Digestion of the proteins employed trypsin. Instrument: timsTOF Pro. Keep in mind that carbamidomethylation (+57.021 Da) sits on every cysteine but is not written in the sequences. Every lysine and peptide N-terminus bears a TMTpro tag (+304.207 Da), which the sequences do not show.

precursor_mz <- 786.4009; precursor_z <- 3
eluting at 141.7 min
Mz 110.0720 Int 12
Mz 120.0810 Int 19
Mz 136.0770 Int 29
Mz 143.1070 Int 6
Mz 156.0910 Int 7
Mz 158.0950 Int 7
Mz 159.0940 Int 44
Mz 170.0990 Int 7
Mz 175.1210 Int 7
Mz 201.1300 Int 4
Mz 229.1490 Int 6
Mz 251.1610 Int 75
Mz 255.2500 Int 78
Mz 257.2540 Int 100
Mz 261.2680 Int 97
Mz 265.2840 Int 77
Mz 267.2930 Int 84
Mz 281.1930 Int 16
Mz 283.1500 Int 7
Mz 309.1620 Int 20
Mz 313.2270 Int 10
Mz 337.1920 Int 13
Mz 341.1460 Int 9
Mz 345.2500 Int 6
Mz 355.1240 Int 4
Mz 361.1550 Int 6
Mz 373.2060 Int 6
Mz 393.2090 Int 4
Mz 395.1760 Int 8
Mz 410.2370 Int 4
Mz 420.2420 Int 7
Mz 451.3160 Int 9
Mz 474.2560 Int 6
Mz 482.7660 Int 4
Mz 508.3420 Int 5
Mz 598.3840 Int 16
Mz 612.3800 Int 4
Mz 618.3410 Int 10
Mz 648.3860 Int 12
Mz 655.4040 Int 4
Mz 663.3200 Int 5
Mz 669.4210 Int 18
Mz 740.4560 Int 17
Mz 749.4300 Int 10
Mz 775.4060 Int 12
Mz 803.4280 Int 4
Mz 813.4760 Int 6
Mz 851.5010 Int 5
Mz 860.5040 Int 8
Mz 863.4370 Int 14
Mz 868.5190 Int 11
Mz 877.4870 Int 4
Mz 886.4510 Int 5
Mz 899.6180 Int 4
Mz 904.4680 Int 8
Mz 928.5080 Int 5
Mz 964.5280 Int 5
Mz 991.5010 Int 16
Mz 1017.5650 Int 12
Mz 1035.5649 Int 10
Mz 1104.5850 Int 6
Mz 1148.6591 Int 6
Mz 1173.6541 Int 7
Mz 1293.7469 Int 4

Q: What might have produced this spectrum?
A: DPTQGTWYIQSLCQSLR, probability 99%

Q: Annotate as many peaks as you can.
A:
* 136.0770 = imm(Y)
* 158.0950 = y1-NH3
* 159.0940 = imm(W)
* 175.1210 = y1
* 420.2420 = b1
* 618.3410 = b3
* 663.3200 = y5
* 803.4280 = b5
* 863.4370 = y7
* 886.4510 = b6-H2O
* 904.4680 = b6
* 991.5010 = y8
* 1104.5850 = y9
Probably co-isolated: TLETQSALGPALQAAFK (3+, m/z 785.46): b3 648.3860, y5 868.5190, b6 964.5280, b7 1035.5649